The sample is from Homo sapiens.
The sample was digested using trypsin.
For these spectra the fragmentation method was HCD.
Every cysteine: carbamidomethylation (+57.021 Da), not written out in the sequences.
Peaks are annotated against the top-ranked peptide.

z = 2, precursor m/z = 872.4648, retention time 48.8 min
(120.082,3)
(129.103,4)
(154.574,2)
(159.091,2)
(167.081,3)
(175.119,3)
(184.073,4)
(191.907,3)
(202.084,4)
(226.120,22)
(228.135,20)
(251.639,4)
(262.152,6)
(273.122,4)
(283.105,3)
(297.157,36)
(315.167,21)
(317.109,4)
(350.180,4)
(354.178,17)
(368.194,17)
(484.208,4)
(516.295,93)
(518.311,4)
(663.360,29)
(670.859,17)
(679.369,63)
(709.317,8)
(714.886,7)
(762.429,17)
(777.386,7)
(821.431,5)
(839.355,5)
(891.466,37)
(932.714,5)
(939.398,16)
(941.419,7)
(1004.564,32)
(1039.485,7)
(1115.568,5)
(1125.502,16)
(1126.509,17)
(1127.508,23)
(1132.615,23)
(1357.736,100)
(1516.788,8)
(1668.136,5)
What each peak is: 120.082: Imm-F; 175.119: y_1; 184.073: NS-H2O internal; 202.084: NS internal; 226.120: PQ internal; 228.135: b_2; 273.122: NSA internal; 297.157: b_3-H2O; 315.167: b_3; 354.178: PQQ internal; 368.194: b_4-H2O; 516.295: y_4; 663.360: y_5; 670.859: y_11-NH3(2+); 679.369: y_11(2+); 714.886: y_12(2+); 762.429: y_6; 891.466: y_7; 1004.564: y_8; 1132.615: y_9; 1357.736: y_11
Top candidate: INSAPQQIEVFPPFR isolated at M+1, probability 90%
Modified residues: none; Molecular formula: C81H123N21O22; Explained intensity: 76%; Bonds covered: 10 of 14; Residues whose order the peaks leave open: I1-N2, P5-Q6, P12-F14